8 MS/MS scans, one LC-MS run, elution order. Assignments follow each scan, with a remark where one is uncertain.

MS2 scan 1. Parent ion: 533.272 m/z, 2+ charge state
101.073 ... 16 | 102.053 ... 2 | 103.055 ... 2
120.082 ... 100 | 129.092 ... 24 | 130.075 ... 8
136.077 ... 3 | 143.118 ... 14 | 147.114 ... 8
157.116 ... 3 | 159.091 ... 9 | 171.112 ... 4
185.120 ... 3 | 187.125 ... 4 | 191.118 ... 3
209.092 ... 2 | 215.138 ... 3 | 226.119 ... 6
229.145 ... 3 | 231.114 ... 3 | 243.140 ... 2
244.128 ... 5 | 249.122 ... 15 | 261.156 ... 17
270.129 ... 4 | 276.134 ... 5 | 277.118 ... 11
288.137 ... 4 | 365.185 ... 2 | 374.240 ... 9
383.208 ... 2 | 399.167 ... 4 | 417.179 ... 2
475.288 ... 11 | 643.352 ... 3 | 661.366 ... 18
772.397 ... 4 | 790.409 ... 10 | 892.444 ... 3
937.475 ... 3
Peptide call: GAFEWTLNK
Chance of being right: 99%
Alternatives: none
Modified residues: none
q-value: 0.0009
Assignments:
101.073 ... 16 [?] | 102.053 ... 2 [?] | 103.055 ... 2 [?]
120.082 ... 100 [imm(F)] | 129.092 ... 24 [?] | 130.075 ... 8 [?]
136.077 ... 3 [?] | 143.118 ... 14 [?] | 147.114 ... 8 [y1]
157.116 ... 3 [?] | 159.091 ... 9 [imm(W)] | 171.112 ... 4 [?]
185.120 ... 3 [?] | 187.125 ... 4 [?] | 191.118 ... 3 [?]
209.092 ... 2 [?] | 215.138 ... 3 [int. TL] | 226.119 ... 6 [?]
229.145 ... 3 [y4-H2O++] | 231.114 ... 3 [?] | 243.140 ... 2 [?]
244.128 ... 5 [y2-NH3] | 249.122 ... 15 [int. FE-CO] | 261.156 ... 17 [y2]
270.129 ... 4 [?] | 276.134 ... 5 [b3] | 277.118 ... 11 [int. FE]
288.137 ... 4 [?] | 365.185 ... 2 [?] | 374.240 ... 9 [y3]
383.208 ... 2 [?] | 399.167 ... 4 [int. EWT-H2O] | 417.179 ... 2 [int. EWT]
475.288 ... 11 [y4] | 643.352 ... 3 [y5-H2O] | 661.366 ... 18 [y5]
772.397 ... 4 [y6-H2O] | 790.409 ... 10 [y6] | 892.444 ... 3 [?]
937.475 ... 3 [y7]

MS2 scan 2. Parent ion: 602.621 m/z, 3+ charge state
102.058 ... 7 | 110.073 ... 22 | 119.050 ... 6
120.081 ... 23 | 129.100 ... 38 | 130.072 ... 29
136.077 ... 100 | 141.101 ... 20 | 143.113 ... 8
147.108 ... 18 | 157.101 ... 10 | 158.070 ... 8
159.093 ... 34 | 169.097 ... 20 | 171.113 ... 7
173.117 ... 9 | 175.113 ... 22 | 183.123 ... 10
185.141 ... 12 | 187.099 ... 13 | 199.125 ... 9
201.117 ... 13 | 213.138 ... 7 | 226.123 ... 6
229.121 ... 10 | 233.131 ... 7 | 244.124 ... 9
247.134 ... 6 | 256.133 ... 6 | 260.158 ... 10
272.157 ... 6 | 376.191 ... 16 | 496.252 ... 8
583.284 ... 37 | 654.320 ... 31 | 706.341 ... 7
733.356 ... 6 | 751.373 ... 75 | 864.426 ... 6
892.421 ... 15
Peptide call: KYDLEGWYPASSAYR
Chance of being right: 90%
Alternatives: none
Modified residues: none
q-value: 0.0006
Assignments:
102.058 ... 7 [?] | 110.073 ... 22 [?] | 119.050 ... 6 [?]
120.081 ... 23 [?] | 129.100 ... 38 [?] | 130.072 ... 29 [?]
136.077 ... 100 [imm(Y)] | 141.101 ... 20 [int. PA-CO] | 143.113 ... 8 [?]
147.108 ... 18 [?] | 157.101 ... 10 [?] | 158.070 ... 8 [?]
159.093 ... 34 [imm(W)] | 169.097 ... 20 [int. PA] | 171.113 ... 7 [?]
173.117 ... 9 [?] | 175.113 ... 22 [?] | 183.123 ... 10 [?]
185.141 ... 12 [?] | 187.099 ... 13 [?] | 199.125 ... 9 [?]
201.117 ... 13 [?] | 213.138 ... 7 [?] | 226.123 ... 6 [?]
229.121 ... 10 [int. DL] | 233.131 ... 7 [?] | 244.124 ... 9 [?]
247.134 ... 6 [?] | 256.133 ... 6 [?] | 260.158 ... 10 [?]
272.157 ... 6 [?] | 376.191 ... 16 [y7++] | 496.252 ... 8 [y4]
583.284 ... 37 [y5] | 654.320 ... 31 [y6] | 706.341 ... 7 [b6]
733.356 ... 6 [y7-H2O] | 751.373 ... 75 [y7] | 864.426 ... 6 [a7]
892.421 ... 15 [b7]

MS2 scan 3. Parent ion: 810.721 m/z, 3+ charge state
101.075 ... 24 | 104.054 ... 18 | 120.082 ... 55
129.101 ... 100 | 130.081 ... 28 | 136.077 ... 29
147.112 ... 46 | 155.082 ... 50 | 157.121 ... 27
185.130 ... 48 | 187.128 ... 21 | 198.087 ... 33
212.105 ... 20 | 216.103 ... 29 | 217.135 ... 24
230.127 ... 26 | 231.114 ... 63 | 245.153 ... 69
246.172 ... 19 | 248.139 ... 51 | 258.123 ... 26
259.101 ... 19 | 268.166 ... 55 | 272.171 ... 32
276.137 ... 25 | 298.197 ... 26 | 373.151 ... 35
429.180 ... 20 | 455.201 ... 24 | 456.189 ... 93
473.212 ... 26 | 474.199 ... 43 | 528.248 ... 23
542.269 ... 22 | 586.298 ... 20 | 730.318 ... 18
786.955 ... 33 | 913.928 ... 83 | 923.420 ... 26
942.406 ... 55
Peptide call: QFNTIPGLMEGTAKPDYATC[Methylthio]VK
Chance of being right: 60%
Alternatives: other (prob. 40%)
Assignments:
101.075 ... 24 [?] | 104.054 ... 18 [imm(M)] | 120.082 ... 55 [imm(F)]
129.101 ... 100 [y1-H2O] | 130.081 ... 28 [?] | 136.077 ... 29 [imm(Y)]
147.112 ... 46 [y1] | 155.082 ... 50 [?] | 157.121 ... 27 [?]
185.130 ... 48 [?] | 187.128 ... 21 [?] | 198.087 ... 33 [?]
212.105 ... 20 [?] | 216.103 ... 29 [?] | 217.135 ... 24 [?]
230.127 ... 26 [?] | 231.114 ... 63 [?] | 245.153 ... 69 [?]
246.172 ... 19 [?] | 248.139 ... 51 [a2] | 258.123 ... 26 [b2-H2O]
259.101 ... 19 [?] | 268.166 ... 55 [int. IPG] | 272.171 ... 32 [?]
276.137 ... 25 [b2] | 298.197 ... 26 [?] | 373.151 ... 35 [b3-NH3]
429.180 ... 20 [?] | 455.201 ... 24 [?] | 456.189 ... 93 [?]
473.212 ... 26 [b4-H2O] | 474.199 ... 43 [b4-NH3] | 528.248 ... 23 [int. PGLME]
542.269 ... 22 [?] | 586.298 ... 20 [b5-H2O] | 730.318 ... 18 [y6]
786.955 ... 33 [?] | 913.928 ... 83 [y17++] | 923.420 ... 26 [?]
942.406 ... 55 [y8]

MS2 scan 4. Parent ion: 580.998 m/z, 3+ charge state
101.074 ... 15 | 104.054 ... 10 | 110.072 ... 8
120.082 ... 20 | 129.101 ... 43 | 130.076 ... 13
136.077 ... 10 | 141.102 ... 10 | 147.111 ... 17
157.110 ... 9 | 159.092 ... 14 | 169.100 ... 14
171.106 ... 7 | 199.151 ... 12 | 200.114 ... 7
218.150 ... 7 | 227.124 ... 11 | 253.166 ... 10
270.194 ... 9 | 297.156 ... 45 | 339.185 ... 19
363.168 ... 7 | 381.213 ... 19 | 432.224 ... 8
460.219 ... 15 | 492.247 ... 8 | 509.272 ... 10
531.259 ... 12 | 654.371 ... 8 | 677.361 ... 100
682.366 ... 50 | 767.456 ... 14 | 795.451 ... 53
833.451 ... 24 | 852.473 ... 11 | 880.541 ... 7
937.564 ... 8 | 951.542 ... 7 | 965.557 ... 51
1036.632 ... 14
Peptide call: LRWPELIGVPAQYAK
Chance of being right: 99%
Alternatives: none
Modified residues: none
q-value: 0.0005
Assignments:
101.074 ... 15 [?] | 104.054 ... 10 [?] | 110.072 ... 8 [?]
120.082 ... 20 [?] | 129.101 ... 43 [y1-H2O] | 130.076 ... 13 [?]
136.077 ... 10 [imm(Y)] | 141.102 ... 10 [?] | 147.111 ... 17 [y1]
157.110 ... 9 [?] | 159.092 ... 14 [imm(W)] | 169.100 ... 14 [?]
171.106 ... 7 [?] | 199.151 ... 12 [?] | 200.114 ... 7 [?]
218.150 ... 7 [y2] | 227.124 ... 11 [?] | 253.166 ... 10 [b2-NH3]
270.194 ... 9 [b2] | 297.156 ... 45 [int. PAQ] | 339.185 ... 19 [y6++]
363.168 ... 7 [int. AQY] | 381.213 ... 19 [y3] | 432.224 ... 8 [?]
460.219 ... 15 [int. PAQY] | 492.247 ... 8 [y4-NH3] | 509.272 ... 10 [y4]
531.259 ... 12 [int. PAQYA] | 654.371 ... 8 [a5] | 677.361 ... 100 [y6]
682.366 ... 50 [b5] | 767.456 ... 14 [a6] | 795.451 ... 53 [b6]
833.451 ... 24 [y8] | 852.473 ... 11 [?] | 880.541 ... 7 [?]
937.564 ... 8 [a8] | 951.542 ... 7 [?] | 965.557 ... 51 [b8]
1036.632 ... 14 [?]

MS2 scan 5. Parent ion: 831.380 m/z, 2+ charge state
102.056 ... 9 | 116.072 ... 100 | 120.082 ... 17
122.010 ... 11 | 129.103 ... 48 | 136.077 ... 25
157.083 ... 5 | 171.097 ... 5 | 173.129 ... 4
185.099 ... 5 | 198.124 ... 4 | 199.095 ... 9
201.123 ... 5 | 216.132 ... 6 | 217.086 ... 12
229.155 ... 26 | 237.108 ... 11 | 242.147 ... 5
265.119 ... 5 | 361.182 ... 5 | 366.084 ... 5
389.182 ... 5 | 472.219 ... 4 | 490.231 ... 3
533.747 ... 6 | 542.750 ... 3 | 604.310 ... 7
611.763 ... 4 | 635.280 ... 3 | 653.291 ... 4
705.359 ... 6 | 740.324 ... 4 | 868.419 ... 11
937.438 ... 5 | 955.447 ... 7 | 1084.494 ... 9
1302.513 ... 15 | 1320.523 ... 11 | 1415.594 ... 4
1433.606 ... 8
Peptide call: KSPSGFTYSEC[Methylthio]SLLP
Chance of being right: 99%
Alternatives: none
Modified residues: methylthio (MMTS) blocking on C11
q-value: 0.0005
Assignments:
102.056 ... 9 [imm(E)] | 116.072 ... 100 [y1] | 120.082 ... 17 [imm(F)]
122.010 ... 11 [?] | 129.103 ... 48 [?] | 136.077 ... 25 [imm(Y)]
157.083 ... 5 [?] | 171.097 ... 5 [?] | 173.129 ... 4 [int. SL-CO]
185.099 ... 5 [?] | 198.124 ... 4 [b2-H2O] | 199.095 ... 9 [?]
201.123 ... 5 [int. SL] | 216.132 ... 6 [b2] | 217.086 ... 12 [?]
229.155 ... 26 [y2] | 237.108 ... 11 [?] | 242.147 ... 5 [?]
265.119 ... 5 [int. TY] | 361.182 ... 5 [?] | 366.084 ... 5 [?]
389.182 ... 5 [int. PSGF] | 472.219 ... 4 [?] | 490.231 ... 3 [int. PSGFT]
533.747 ... 6 [b10-H2O++] | 542.750 ... 3 [b10++] | 604.310 ... 7 [b6]
611.763 ... 4 [?] | 635.280 ... 3 [?] | 653.291 ... 4 [int. PSGFTY]
705.359 ... 6 [b7] | 740.324 ... 4 [?] | 868.419 ... 11 [b8]
937.438 ... 5 [b9-H2O] | 955.447 ... 7 [b9] | 1084.494 ... 9 [b10]
1302.513 ... 15 [b12-H2O] | 1320.523 ... 11 [b12] | 1415.594 ... 4 [b13-H2O]
1433.606 ... 8 [b13]

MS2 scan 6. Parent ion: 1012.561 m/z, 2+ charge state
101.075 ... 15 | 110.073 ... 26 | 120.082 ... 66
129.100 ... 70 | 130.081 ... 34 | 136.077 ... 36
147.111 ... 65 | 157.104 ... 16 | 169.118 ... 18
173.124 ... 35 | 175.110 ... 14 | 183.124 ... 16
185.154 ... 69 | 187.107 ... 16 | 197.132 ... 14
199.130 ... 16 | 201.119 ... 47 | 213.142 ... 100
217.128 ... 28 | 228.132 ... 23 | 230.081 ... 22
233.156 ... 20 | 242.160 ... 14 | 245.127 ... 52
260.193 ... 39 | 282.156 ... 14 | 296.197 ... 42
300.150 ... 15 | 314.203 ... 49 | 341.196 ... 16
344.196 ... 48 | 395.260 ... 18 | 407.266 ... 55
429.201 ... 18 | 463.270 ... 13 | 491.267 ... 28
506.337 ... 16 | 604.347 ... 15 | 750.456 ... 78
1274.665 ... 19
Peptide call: LVTVNDEKDFIPFVFIK
Chance of being right: 90%
Alternatives: none
Modified residues: none
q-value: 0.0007
Assignments:
101.075 ... 15 [?] | 110.073 ... 26 [?] | 120.082 ... 66 [imm(F)]
129.100 ... 70 [?] | 130.081 ... 34 [?] | 136.077 ... 36 [?]
147.111 ... 65 [y1] | 157.104 ... 16 [?] | 169.118 ... 18 [?]
173.124 ... 35 [?] | 175.110 ... 14 [?] | 183.124 ... 16 [?]
185.154 ... 69 [?] | 187.107 ... 16 [?] | 197.132 ... 14 [?]
199.130 ... 16 [?] | 201.119 ... 47 [?] | 213.142 ... 100 [?]
217.128 ... 28 [?] | 228.132 ... 23 [?] | 230.081 ... 22 [?]
233.156 ... 20 [?] | 242.160 ... 14 [?] | 245.127 ... 52 [?]
260.193 ... 39 [y2] | 282.156 ... 14 [?] | 296.197 ... 42 [b3-H2O]
300.150 ... 15 [?] | 314.203 ... 49 [b3] | 341.196 ... 16 [?]
344.196 ... 48 [int. PFV] | 395.260 ... 18 [b4-H2O] | 407.266 ... 55 [y3]
429.201 ... 18 [?] | 463.270 ... 13 [?] | 491.267 ... 28 [int. PFVF]
506.337 ... 16 [y4] | 604.347 ... 15 [int. PFVFI] | 750.456 ... 78 [y6]
1274.665 ... 19 [b11]

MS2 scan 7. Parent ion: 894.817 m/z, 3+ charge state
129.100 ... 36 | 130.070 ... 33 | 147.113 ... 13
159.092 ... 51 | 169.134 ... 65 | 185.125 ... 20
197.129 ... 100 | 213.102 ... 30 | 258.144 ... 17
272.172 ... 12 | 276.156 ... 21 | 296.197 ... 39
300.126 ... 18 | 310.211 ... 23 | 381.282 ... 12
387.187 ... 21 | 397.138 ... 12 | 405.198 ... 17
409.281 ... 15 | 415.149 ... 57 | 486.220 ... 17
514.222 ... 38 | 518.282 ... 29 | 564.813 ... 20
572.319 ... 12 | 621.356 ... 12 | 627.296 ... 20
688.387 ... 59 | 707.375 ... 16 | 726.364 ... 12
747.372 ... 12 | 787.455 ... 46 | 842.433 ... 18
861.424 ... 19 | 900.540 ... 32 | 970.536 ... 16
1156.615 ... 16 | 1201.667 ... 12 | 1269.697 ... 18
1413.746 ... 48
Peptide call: VPVINFGDKWIPDSDVIVGIIEEK
Chance of being right: 99%
Alternatives: none
Modified residues: none
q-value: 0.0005
Assignments:
129.100 ... 36 [?] | 130.070 ... 33 [y2-NH3++] | 147.113 ... 13 [y1]
159.092 ... 51 [imm(W)] | 169.134 ... 65 [a2] | 185.125 ... 20 [?]
197.129 ... 100 [b2] | 213.102 ... 30 [?] | 258.144 ... 17 [y2-H2O]
272.172 ... 12 [?] | 276.156 ... 21 [y2] | 296.197 ... 39 [b3]
300.126 ... 18 [?] | 310.211 ... 23 [int. PVI] | 381.282 ... 12 [?]
387.187 ... 21 [y3-H2O] | 397.138 ... 12 [?] | 405.198 ... 17 [y3]
409.281 ... 15 [b4] | 415.149 ... 57 [int. PDSD] | 486.220 ... 17 [?]
514.222 ... 38 [?] | 518.282 ... 29 [y4] | 564.813 ... 20 [?]
572.319 ... 12 [?] | 621.356 ... 12 [?] | 627.296 ... 20 [int. PDSDVI]
688.387 ... 59 [y6] | 707.375 ... 16 [y13++] | 726.364 ... 12 [?]
747.372 ... 12 [?] | 787.455 ... 46 [y7] | 842.433 ... 18 [b8]
861.424 ... 19 [?] | 900.540 ... 32 [y8] | 970.536 ... 16 [b9]
1156.615 ... 16 [b10] | 1201.667 ... 12 [y11] | 1269.697 ... 18 [b11]
1413.746 ... 48 [y13]

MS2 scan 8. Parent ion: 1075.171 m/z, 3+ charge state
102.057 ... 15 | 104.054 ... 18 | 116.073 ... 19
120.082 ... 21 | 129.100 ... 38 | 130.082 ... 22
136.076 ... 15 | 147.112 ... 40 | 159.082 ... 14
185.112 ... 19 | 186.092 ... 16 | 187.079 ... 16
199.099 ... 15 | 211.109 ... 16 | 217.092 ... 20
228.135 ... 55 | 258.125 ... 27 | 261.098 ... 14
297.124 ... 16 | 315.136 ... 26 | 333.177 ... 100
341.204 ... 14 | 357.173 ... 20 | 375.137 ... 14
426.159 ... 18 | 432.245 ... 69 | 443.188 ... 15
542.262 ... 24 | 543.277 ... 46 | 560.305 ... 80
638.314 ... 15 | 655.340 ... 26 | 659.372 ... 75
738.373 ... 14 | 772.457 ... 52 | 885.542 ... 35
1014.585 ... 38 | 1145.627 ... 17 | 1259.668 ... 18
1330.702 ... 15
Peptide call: VQENALTGTTTEMDDASEANMELLVQVGEK
Chance of being right: 99%
Alternatives: none
Modified residues: none
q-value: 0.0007
Assignments:
102.057 ... 15 [?] | 104.054 ... 18 [imm(M)] | 116.073 ... 19 [?]
120.082 ... 21 [?] | 129.100 ... 38 [?] | 130.082 ... 22 [?]
136.076 ... 15 [?] | 147.112 ... 40 [y1] | 159.082 ... 14 [?]
185.112 ... 19 [?] | 186.092 ... 16 [?] | 187.079 ... 16 [?]
199.099 ... 15 [?] | 211.109 ... 16 [b2-NH3] | 217.092 ... 20 [?]
228.135 ... 55 [b2] | 258.125 ... 27 [?] | 261.098 ... 14 [?]
297.124 ... 16 [?] | 315.136 ... 26 [?] | 333.177 ... 100 [y3]
341.204 ... 14 [?] | 357.173 ... 20 [?] | 375.137 ... 14 [?]
426.159 ... 18 [?] | 432.245 ... 69 [y4] | 443.188 ... 15 [int. QENA]
542.262 ... 24 [b5] | 543.277 ... 46 [y5-NH3] | 560.305 ... 80 [y5]
638.314 ... 15 [b6-NH3] | 655.340 ... 26 [b6] | 659.372 ... 75 [y6]
738.373 ... 14 [b7-H2O] | 772.457 ... 52 [y7] | 885.542 ... 35 [y8]
1014.585 ... 38 [y9] | 1145.627 ... 17 [y10] | 1259.668 ... 18 [y11]
1330.702 ... 15 [y12]

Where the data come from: The sample derives from Solanum tuberosum. The sample: material: tuber tissue. Digest: trypsin. The mass spectrometer used for acquisition was Q Exactive.